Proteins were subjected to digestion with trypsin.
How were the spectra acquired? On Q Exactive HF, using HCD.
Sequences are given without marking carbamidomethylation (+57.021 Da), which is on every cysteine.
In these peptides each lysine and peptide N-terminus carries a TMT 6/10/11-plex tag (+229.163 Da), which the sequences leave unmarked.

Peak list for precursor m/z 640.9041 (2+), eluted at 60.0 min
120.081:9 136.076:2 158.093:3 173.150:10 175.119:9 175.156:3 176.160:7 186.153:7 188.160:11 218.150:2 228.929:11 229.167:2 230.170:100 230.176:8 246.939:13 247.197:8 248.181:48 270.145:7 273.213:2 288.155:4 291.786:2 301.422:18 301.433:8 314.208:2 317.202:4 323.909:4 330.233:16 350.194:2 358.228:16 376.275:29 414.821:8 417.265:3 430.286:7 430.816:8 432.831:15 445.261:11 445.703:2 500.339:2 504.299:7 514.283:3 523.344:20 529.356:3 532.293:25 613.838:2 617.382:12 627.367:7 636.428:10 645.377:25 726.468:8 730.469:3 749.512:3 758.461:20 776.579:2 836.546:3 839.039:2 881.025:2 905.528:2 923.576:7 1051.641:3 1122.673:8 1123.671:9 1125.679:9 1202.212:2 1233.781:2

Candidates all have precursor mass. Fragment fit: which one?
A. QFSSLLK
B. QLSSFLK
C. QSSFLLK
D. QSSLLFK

Best fit: D
How many b and y ions match? 4 for A, 6 for B, 8 for C and 12 for D.

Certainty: 99%
Identified fragments: 120.081 -> imm F, 230.170 -> intact tag, 270.145 -> int. SSL-H2O, 288.155 -> int. SSL, 314.208 -> int. SLL, 330.233 -> a1, 358.228 -> b1, 376.275 -> y1, 417.265 -> a2, 445.261 -> b2, 504.299 -> a3, 514.283 -> b3-H2O, 523.344 -> y2, 532.293 -> b3, 617.382 -> a4, 627.367 -> b4-H2O, 636.428 -> y3, 645.377 -> b4, 730.469 -> a5, 749.512 -> y4, 758.461 -> b5, 836.546 -> y5, 905.528 -> b6, 923.576 -> y6